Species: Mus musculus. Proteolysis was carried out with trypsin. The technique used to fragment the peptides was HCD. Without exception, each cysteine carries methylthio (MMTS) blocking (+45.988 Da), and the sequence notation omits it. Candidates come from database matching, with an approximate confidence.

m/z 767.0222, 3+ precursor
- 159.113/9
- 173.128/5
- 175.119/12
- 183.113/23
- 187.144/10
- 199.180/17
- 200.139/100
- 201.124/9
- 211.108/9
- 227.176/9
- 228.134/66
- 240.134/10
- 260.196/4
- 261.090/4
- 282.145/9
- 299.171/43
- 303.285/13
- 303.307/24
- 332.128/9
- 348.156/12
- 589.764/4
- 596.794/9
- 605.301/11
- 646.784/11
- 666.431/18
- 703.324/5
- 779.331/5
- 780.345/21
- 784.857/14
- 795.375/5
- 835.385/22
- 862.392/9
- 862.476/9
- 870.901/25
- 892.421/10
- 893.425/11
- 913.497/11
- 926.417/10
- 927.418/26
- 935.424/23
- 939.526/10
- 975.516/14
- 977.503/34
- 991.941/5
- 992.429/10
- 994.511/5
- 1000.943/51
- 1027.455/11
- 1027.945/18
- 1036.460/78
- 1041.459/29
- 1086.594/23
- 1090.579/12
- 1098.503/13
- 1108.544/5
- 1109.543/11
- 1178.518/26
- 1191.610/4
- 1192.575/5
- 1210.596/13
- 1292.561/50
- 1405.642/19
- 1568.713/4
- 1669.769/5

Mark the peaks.
y1 175.119, y6 780.345, y7 927.418, y8 1041.459, y9 1178.518, y9^2+ 589.764, y10 1292.561, y10^2+ 646.784, y11 1405.642, y11^2+ 703.324, y12 1568.713, y12^2+ 784.857, y13 1669.769, y13^2+ 835.385, y14^2+ 870.901, y15^2+ 935.424, y16^2+ 1000.943, y17^2+ 1036.460, b2 228.134, b3 299.171, y14-NH3^2+ 862.392, y15-H2O^2+ 926.417, y16-H2O^2+ 991.941, y16-NH3^2+ 992.429, y17-H2O^2+ 1027.455, y17-NH3^2+ 1027.945, b2-NH3 211.108, b3-NH3 282.145, a2 200.139, internal ME 261.090, internal AME 332.128

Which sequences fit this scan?
NLAMEATYINHNFSQQCLR (confidence 0.99)